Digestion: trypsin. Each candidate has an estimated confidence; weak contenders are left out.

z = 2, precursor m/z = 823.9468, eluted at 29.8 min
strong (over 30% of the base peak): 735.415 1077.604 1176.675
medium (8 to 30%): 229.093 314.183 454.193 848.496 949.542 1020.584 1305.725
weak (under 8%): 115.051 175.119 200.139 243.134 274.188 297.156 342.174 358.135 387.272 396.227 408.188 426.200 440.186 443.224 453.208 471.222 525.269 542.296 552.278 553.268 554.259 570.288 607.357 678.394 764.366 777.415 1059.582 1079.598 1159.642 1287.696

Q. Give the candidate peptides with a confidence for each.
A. {"GGNIEVGATLGAGYIVR": 0.99}

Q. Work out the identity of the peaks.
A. 175.12: y1, 274.19: y2, 387.27: y3, 607.36: y5, 678.39: y6, 735.42: y7, 848.50: y8, 949.54: y9, 1020.58: y10, 1077.60: y11, 1176.68: y12, 1305.73: y13, 115.05: b2, 229.09: b3, 342.17: b4, 471.22: b5, 570.29: b6, 1159.64: y12-17, 1287.70: y13-18, 453.21: b5-18, 454.19: b5-17, 552.28: b6-18, 314.18: a4, 443.22: a5, 542.30: a6, 243.13: IE internal

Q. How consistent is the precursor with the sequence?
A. Error +0.2 ppm vs. calculated m/z 823.9467.

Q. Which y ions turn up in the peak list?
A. y1, y2, y3, y5, y6, y7, y8, y9, y10, y11, y12 and y13.